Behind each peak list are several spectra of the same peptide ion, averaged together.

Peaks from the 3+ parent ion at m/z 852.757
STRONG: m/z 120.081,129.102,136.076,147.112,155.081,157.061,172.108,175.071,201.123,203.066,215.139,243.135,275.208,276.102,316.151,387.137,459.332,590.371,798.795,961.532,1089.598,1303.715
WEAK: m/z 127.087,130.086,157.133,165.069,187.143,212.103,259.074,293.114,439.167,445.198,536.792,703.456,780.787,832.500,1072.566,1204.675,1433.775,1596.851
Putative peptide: EKSDLEMQYETLQEELMALKK (prob. 90%)
Chemical formula: C110H182N26O39S2; Matched intensity: 45%; Backbone bonds with an ion: 9 of 20; Taxon: Homo sapiens; Stretches of unproven order: E1-E10, T11-L12, A18-L19
Fragment assignments:
mz,ion
129.102,y1-H2O
130.086,y1-NH3
136.076,Y immonium
147.112,y1
275.208,y2
316.151,internal SDL
445.198,internal SDLE
459.332,y4
536.792,y9-NH3++
590.371,y5
703.456,y6
832.500,y7
961.532,y8
1072.566,y9-NH3
1089.598,y9
1303.715,y11

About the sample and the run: Derived from Homo sapiens. Fragmentation | HCD.